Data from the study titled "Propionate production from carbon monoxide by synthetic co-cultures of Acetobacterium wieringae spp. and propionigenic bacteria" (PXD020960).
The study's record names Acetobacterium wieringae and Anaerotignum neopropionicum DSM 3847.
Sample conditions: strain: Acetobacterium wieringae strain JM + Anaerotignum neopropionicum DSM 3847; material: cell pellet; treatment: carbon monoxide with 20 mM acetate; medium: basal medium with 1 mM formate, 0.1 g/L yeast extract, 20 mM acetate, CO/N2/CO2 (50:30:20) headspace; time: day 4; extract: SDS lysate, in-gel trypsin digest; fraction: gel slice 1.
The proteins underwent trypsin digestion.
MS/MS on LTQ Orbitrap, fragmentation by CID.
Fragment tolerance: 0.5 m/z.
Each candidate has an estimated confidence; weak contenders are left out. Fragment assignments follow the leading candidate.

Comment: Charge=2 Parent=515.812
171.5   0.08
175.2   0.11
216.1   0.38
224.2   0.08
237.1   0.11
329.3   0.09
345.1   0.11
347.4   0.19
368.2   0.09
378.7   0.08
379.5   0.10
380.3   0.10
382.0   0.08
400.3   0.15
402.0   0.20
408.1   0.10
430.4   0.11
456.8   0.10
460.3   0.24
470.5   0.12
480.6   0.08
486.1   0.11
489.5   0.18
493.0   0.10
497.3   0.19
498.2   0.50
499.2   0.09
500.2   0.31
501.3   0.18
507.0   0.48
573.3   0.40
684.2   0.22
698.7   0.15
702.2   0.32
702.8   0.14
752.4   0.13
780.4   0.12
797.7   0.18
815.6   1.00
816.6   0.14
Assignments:
y3 +LSK: 347.4
y4 +L: 460.3
y5 +L: 573.3
y6 +E: 702.2
y7 +L: 815.6
b2 +TN: 216.1
b3 +L: 329.3
b7-NH3: 780.4
b7 or y7-H2O: 797.7
prec-H2O++: 507.0
y7 isotope: 816.6
Assignment: TNLELLLSK, confident
Modifications: none
Cleavages seen: 5 of 8
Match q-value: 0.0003
Order taken from the database: T1-N2, L7-K9